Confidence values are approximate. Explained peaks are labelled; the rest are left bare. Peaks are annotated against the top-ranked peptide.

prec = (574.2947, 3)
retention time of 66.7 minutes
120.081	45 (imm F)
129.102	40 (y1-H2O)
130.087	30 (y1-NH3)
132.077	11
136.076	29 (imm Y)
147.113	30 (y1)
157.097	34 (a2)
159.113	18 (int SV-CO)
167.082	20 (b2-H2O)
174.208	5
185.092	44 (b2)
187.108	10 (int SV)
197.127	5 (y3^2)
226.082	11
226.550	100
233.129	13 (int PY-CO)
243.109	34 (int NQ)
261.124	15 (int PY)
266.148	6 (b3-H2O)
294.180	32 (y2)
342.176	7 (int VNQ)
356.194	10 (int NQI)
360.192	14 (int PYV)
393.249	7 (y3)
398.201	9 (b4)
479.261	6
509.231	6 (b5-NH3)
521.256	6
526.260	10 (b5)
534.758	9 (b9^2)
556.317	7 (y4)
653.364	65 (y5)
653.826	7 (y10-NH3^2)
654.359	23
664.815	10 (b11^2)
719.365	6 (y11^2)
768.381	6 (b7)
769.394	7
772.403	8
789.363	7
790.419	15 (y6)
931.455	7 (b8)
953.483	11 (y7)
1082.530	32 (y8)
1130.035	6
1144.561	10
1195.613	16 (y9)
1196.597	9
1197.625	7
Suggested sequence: PSVNQIEYHPYVFK
Match confidence: 99%
Modifications: none | Formula: C82H117N19O22 | Calculated monoisotopic mass: 1719.8621 Da | Precursor mass error: +0.1 ppm | Protein match: NADP-dependent oxidoreductase domain-containing protein (FOMPIDRAFT_1024563, S8DZX5) | Observed mass: 1719.862 Da | Termini: one end was not made by the enzyme | Stretches of unproven order: P1-S2

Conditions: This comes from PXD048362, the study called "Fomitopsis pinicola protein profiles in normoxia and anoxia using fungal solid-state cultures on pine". The sample comes from Fomitopsis pinicola. Peptides were produced with trypsin as the protease. The data come from Orbitrap Exploris 480.